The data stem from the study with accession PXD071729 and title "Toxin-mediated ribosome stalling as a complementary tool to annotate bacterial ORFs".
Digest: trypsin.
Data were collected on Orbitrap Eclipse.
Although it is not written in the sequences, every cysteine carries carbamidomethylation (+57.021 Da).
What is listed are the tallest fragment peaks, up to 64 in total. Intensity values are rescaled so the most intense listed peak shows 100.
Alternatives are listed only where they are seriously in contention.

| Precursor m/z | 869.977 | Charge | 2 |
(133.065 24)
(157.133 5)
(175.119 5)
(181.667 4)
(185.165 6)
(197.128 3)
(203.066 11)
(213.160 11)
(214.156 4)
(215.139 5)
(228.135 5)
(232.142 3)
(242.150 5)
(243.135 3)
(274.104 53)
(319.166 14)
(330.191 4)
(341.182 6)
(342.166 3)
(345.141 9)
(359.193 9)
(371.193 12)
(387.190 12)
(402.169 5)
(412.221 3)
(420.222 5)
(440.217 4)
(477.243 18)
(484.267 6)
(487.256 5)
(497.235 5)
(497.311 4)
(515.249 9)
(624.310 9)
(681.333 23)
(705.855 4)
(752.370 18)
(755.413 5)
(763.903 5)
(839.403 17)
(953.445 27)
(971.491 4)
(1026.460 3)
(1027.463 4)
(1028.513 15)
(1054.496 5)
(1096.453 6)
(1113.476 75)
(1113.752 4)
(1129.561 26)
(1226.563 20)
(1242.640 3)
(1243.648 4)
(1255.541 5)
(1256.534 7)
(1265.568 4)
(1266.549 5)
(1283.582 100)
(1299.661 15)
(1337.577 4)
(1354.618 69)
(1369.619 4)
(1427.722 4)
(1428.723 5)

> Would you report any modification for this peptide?
No, none to report.

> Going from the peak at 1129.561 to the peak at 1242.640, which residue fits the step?
Gap: 113.079 | Match: leucine or isoleucine (L/I) | Residue mass: 113.084

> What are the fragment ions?
175.119 y1 +R; 484.267 y4 +HTA; 755.413 y7 +ATV; 971.491 y9 +SE; 1028.513 y10 +G; 1129.561 y11 +T; 1242.640 y12 +I; 1299.661 y13 +G; 1427.722 y14 +Q; 763.903 y15++ +V; 213.160 b2 +VI; 497.311 b5 +VQG; 477.243 y9-H2O++; 705.855 y14-NH3++; 185.165 a2; 1243.648 y12 13C; 1428.723 y14 13C

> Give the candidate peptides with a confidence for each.
#1 VIVQGITGSEATVHTAR - firm
Probable second peptide in the scan: SDAIAGLCNSAGFGTSGR [z=2] - 203.066 b2; 232.142 y2; 274.104 b3; 387.190 b4; 420.222 y4; 515.249 b6; 624.310 y6; 681.333 y7; 752.370 y8; 839.403 y9; 953.445 y10; 1113.476 y11; 1226.563 y12; 1283.582 y13; 1354.618 y14